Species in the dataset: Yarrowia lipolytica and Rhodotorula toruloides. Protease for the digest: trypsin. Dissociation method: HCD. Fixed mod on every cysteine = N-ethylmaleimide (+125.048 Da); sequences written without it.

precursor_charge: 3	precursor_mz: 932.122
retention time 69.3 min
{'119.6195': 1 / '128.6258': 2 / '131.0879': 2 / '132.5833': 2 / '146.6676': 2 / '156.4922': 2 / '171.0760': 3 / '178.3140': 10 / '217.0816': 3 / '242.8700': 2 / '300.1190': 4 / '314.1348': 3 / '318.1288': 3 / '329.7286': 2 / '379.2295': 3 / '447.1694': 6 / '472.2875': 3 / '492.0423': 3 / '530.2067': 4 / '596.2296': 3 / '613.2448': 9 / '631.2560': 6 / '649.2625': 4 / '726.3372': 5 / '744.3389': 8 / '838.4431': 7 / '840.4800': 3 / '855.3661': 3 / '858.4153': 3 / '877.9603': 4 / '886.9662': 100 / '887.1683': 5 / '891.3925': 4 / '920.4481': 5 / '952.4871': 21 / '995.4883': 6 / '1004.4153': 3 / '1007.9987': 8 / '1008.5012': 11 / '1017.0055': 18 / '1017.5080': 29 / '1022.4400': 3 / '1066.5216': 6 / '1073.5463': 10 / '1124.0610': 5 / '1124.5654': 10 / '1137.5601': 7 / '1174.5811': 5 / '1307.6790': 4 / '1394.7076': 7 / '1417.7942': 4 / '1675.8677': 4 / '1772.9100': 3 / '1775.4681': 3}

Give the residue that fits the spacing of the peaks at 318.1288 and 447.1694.
Spacing 129.0406 -> glutamate (E), residue mass 129.0426.

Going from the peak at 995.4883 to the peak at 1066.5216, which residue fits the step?
Difference 71.0333, in line with alanine (A) (residue mass 71.0371).

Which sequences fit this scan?
1. TSEETTIEMPPLASGIAAHEEGAPVTR	99%

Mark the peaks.
b2-H2O+: 171.08
SE internal: 217.08
b3-H2O+: 300.12
b3+: 318.13
PPLA internal: 379.23
b4+: 447.17
y4+: 472.29
b5-H2O+: 530.21
b6-H2O+: 631.26
b6+: 649.26
b7-H2O+: 744.34
y17++: 838.44
y8+: 858.42
y18-H2O++: 877.96
y18++: 886.97
b8+: 891.39
y19++: 952.49
y9+: 995.49
b9-H2O+: 1004.42
y20-H2O++: 1008.00
y20-NH3++: 1008.50
y20++: 1017.01
y20++ 13C: 1017.51
b9+: 1022.44
y10+: 1066.52
y21++: 1073.55
y22++: 1124.06
y22++ 13C: 1124.57
y11+: 1137.56
y23++: 1174.58
y13+: 1307.68
y14+: 1394.71
y17+: 1675.87
y18+: 1772.91

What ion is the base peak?
Peak at m/z 886.9662, assigned y18++: the last 18 residues (PPLASGIAAHEEGAPVTR), charge 2+.